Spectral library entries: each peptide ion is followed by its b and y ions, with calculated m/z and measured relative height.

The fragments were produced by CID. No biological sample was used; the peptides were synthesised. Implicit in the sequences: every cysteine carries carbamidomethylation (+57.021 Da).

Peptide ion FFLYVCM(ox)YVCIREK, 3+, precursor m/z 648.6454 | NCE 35
* {273.174, 0.4%} [y4^2+]
* {276.155, 2.5%} [y2]
* {295.144, 14.2%} [b2]
* {353.189, 0.8%} [y5^2+]
* {402.723, 0.8%} [y6^2+]
* {408.228, 5.1%} [b3]
* {432.257, 0.7%} [y3]
* {484.255, 2.3%} [y7^2+]
* {545.341, 1.5%} [y4]
* {571.292, 3.8%} [b4]
* {637.788, 6.1%} [y9^2+]
* {670.360, 1.4%} [b5]
* {687.322, 16.6%} [y10^2+]
* {705.371, 1.0%} [y5]
* {768.854, 43.8%} [y11^2+]
* {804.440, 0.5%} [y6]
* {825.396, 100.0%} [y12^2+]
* {830.391, 0.9%} [b6]
* {834.890, 1.3%} [b12^2+]
* {898.930, 4.0%} [y13^2+]
* {899.412, 6.3%} [b13^2+]
* {967.503, 1.5%} [y7]
* {977.426, 0.4%} [b7]
* {1114.538, 0.2%} [y8]
* {1140.489, 0.1%} [b8]
* {1239.558, 0.1%} [b9]

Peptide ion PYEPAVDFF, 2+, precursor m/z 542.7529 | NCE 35
* {166.086, 21.6%} [y1]
* {261.123, 2.6%} [b2]
* {313.155, 37.9%} [y2]
* {390.166, 15.1%} [b3]
* {428.182, 61.5%} [y3]
* {487.219, 3.5%} [b4]
* {527.250, 7.3%} [y4]
* {558.256, 4.0%} [b5]
* {657.324, 100.0%} [b6]
* {695.340, 14.1%} [y6]
* {772.351, 18.2%} [b7]
* {824.383, 3.2%} [y7]
* {919.420, 24.5%} [b8]
* {987.446, 0.2%} [y8]

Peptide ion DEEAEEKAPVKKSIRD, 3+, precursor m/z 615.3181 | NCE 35
* {202.119, 0.3%} [y3^2+]
* {245.077, 20.5%} [b2]
* {290.146, 0.9%} [y2]
* {309.682, 4.7%} [y5^2+]
* {373.730, 18.9%} [y6^2+]
* {374.119, 18.9%} [b3]
* {403.230, 2.9%} [y3]
* {416.172, 0.6%} [b7^2+]
* {423.264, 1.4%} [y7^2+]
* {445.157, 6.2%} [b4]
* {471.790, 16.3%} [y8^2+]
* {490.262, 31.4%} [y4]
* {500.217, 2.2%} [b9^2+]
* {507.309, 26.6%} [y9^2+]
* {571.356, 85.8%} [y10^2+]
* {574.199, 5.0%} [b5]
* {618.357, 4.8%} [y5]
* {635.878, 34.6%} [y11^2+]
* {700.399, 50.1%} [y12^2+]
* {703.242, 4.5%} [b6]
* {721.362, 1.9%} [b13^2+]
* {735.917, 100.0%} [y13^2+]
* {746.452, 10.6%} [y6]
* {777.904, 0.4%} [b14^2+]
* {800.439, 77.9%} [y14^2+]
* {831.337, 1.9%} [b7]
* {845.520, 2.2%} [y7]
* {855.955, 1.4%} [b15^2+]
* {864.960, 1.0%} [y15^2+]
* {902.374, 8.9%} [b8]
* {942.573, 12.6%} [y8]
* {999.427, 0.8%} [b9]
* {1013.610, 5.6%} [y9]
* {1098.495, 7.0%} [b10]
* {1141.705, 0.8%} [y10]
* {1226.590, 2.3%} [b11]
* {1270.748, 0.1%} [y11]

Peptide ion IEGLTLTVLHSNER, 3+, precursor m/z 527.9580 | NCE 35
* {175.119, 1.0%} [y1]
* {209.606, 0.2%} [y3^2+]
* {243.134, 46.1%} [b2]
* {253.122, 0.3%} [y4^2+]
* {300.155, 9.4%} [b3]
* {304.162, 0.8%} [y2]
* {321.651, 2.7%} [y5^2+]
* {378.193, 2.5%} [y6^2+]
* {413.239, 8.3%} [b4]
* {418.204, 1.8%} [y3]
* {427.728, 3.2%} [y7^2+]
* {478.251, 15.3%} [y8^2+]
* {505.237, 9.3%} [y4]
* {514.287, 7.0%} [b5]
* {534.793, 5.3%} [y9^2+]
* {582.835, 1.1%} [b11^2+]
* {585.317, 46.8%} [y10^2+]
* {627.371, 2.1%} [b6]
* {639.856, 1.0%} [b12^2+]
* {641.859, 6.3%} [y11^2+]
* {642.295, 16.9%} [y5]
* {704.378, 0.7%} [b13^2+]
* {728.419, 2.2%} [b7]
* {734.891, 100.0%} [y13^2+]
* {755.379, 5.4%} [y6]
* {827.487, 1.2%} [b8]
* {854.448, 2.0%} [y7]
* {940.571, 0.3%} [b9]
* {955.496, 2.3%} [y8]
* {1068.580, 0.2%} [y9]
* {1077.630, 0.1%} [b10]
* {1169.627, 0.1%} [y10]
* {1407.748, 0.1%} [b13]

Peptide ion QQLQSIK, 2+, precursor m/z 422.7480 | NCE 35
* {147.113, 21.2%} [y1]
* {238.147, 1.9%} [y4^2+]
* {257.124, 7.0%} [b2]
* {260.197, 14.2%} [y2]
* {347.229, 100.0%} [y3]
* {358.719, 4.5%} [y6^2+]
* {370.208, 10.6%} [b3]
* {475.287, 60.6%} [y4]
* {498.267, 1.4%} [b4]
* {585.299, 1.5%} [b5]
* {588.372, 45.0%} [y5]
* {698.383, 5.3%} [b6]
* {716.430, 2.8%} [y6]

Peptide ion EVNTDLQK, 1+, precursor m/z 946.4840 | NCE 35
* {275.171, 6.0%} [y2]
* {343.161, 2.7%} [b3]
* {388.255, 58.5%} [y3]
* {444.209, 25.0%} [b4]
* {503.282, 26.7%} [y4]
* {559.236, 31.1%} [b5]
* {604.330, 34.8%} [y5]
* {672.320, 43.2%} [b6]
* {718.373, 83.9%} [y6]
* {800.378, 100.0%} [b7]
* {817.441, 28.2%} [y7]

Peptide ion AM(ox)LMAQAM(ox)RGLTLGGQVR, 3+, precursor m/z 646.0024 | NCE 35
* {219.080, 5.0%} [b2]
* {230.137, 1.2%} [y4^2+]
* {274.187, 3.0%} [y2]
* {315.190, 4.3%} [y6^2+]
* {332.164, 14.0%} [b3]
* {365.714, 2.4%} [y7^2+]
* {402.246, 3.1%} [y3]
* {422.256, 3.2%} [y8^2+]
* {459.267, 16.8%} [y4]
* {463.204, 6.3%} [b4]
* {516.289, 68.3%} [y5]
* {518.740, 11.8%} [b9^2+]
* {528.817, 7.5%} [y10^2+]
* {534.241, 8.6%} [b5]
* {547.251, 11.7%} [b10^2+]
* {602.335, 16.1%} [y11^2+]
* {603.793, 53.6%} [b11^2+]
* {629.373, 56.5%} [y6]
* {654.317, 13.8%} [b12^2+]
* {662.300, 8.9%} [b6]
* {701.883, 79.2%} [y13^2+]
* {710.859, 44.7%} [b13^2+]
* {730.421, 51.8%} [y7]
* {733.337, 9.5%} [b7]
* {737.401, 47.6%} [y14^2+]
* {739.370, 37.0%} [b14^2+]
* {767.881, 8.8%} [b15^2+]
* {802.922, 61.9%} [y15^2+]
* {831.910, 14.2%} [b16^2+]
* {843.505, 7.5%} [y8]
* {859.464, 100.0%} [y16^2+]
* {880.373, 6.9%} [b8]
* {881.444, 9.5%} [b17^2+]
* {900.526, 5.9%} [y9]
* {932.981, 4.2%} [y17^2+]
* {1036.474, 1.4%} [b9]
* {1056.627, 0.9%} [y10]
* {1093.495, 3.0%} [b10]
* {1203.663, 0.2%} [y11]
* {1206.579, 2.9%} [b11]
* {1534.754, 0.2%} [b15]